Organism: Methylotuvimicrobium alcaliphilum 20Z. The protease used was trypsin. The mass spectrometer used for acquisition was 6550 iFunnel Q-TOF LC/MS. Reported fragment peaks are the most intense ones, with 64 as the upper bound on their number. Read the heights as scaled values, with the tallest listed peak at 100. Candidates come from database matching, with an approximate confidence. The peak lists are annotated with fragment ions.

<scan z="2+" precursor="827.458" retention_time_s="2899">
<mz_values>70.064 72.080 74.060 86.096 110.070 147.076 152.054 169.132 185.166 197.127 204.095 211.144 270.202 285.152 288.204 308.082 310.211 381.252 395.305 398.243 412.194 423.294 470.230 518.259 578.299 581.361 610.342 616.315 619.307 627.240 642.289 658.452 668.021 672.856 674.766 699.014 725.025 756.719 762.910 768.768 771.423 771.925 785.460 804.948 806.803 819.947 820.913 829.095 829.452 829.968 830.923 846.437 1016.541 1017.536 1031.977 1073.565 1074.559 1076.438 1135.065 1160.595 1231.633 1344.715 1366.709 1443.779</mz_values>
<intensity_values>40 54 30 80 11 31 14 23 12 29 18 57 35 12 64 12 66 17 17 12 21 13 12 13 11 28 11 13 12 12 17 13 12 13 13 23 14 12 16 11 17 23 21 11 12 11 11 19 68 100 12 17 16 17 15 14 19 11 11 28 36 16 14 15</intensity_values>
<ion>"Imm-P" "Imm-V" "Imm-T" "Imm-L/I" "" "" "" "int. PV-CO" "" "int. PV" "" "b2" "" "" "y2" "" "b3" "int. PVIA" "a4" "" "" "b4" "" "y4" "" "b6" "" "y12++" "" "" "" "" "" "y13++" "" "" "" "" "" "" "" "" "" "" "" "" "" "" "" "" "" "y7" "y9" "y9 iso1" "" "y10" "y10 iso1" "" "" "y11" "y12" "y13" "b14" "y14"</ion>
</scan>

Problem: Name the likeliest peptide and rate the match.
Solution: IPVIASGGITNLDDIR (99%)

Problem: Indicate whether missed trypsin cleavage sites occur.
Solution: Zero missed sites.

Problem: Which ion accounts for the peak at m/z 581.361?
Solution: Ion: b6. m/z: 581.361. Corresponds to the first 6 residues (IPVIAS), charge 1+.

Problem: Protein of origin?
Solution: 1-(5-phosphoribosyl)-5-[(5-phosphoribosylamino)methylideneamino] imidazole-4-carboxamide isomerase (hisA, G4SUF3), residues 192 to 207.